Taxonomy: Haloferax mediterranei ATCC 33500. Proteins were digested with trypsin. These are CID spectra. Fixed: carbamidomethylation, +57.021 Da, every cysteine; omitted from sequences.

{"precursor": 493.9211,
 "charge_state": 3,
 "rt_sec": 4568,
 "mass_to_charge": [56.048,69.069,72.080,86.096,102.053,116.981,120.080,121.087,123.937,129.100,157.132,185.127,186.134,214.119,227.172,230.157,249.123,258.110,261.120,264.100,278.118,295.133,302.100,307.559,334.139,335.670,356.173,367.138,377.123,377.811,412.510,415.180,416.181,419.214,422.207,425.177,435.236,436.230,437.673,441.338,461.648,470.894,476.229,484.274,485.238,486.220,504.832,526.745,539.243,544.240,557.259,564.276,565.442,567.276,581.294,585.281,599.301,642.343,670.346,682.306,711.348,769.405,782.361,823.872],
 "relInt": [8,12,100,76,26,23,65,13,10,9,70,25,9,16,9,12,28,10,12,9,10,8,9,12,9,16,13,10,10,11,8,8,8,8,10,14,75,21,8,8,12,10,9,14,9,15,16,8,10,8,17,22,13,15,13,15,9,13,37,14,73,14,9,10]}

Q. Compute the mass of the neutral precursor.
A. 1478.741 Da, where the mass equals 3 times (m/z − 1.00728).

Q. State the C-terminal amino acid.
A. Arginine (R)

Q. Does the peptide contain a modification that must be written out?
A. No.

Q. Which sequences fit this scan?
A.
1) ALLADDAVFEPYR [high]

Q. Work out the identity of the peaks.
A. 72.08 -> immonium V; 86.10 -> immonium L/I; 102.05 -> immonium E; 120.08 -> immonium F; 157.13 -> a2; 185.13 -> b2; 261.12 -> internal-PY; 302.10 -> internal-ADD; 356.17 -> y5²⁺; 415.18 -> internal-LADD; 435.24 -> y3; 484.27 -> b5; 564.28 -> y4; 581.29 -> b6-H2O; 599.30 -> b6; 642.34 -> a7; 670.35 -> b7; 711.35 -> y5; 769.41 -> b8

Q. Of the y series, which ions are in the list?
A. y3, y4 and y5.